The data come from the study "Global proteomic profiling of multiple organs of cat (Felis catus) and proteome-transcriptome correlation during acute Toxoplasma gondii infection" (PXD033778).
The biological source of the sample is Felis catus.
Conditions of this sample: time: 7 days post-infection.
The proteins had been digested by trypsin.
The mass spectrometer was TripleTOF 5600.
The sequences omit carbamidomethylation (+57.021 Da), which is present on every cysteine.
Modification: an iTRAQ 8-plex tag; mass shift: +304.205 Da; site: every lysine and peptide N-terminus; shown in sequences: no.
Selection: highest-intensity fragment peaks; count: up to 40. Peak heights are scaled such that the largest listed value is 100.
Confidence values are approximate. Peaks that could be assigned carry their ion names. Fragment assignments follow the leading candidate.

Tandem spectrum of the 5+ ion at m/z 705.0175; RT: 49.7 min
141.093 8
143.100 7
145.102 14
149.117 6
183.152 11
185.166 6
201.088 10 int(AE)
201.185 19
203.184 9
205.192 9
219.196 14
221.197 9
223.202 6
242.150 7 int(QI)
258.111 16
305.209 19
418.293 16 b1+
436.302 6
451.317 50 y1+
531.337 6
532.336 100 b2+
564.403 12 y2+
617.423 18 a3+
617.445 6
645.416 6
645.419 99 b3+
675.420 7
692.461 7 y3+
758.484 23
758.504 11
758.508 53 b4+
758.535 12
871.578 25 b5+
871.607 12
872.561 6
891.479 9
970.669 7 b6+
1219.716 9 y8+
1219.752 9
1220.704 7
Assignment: LNIIIVAEGAIDTQNKPITSEQIK [90%]
Mods: only the fixed ones | Formula: C136[13C]21H270N39[15N]3O47 | Monoisotopic mass: 3520.0644 Da | Precursor error: -3.8 ppm | Cleavages seen: 10 of 23 | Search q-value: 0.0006 | Source protein: ATP-dependent 6-phosphofructokinase (PFKP, A0ABI7YTJ9) | Residues: 398-421 | Species: Felis catus | Precursor neutral mass: 3520.051 Da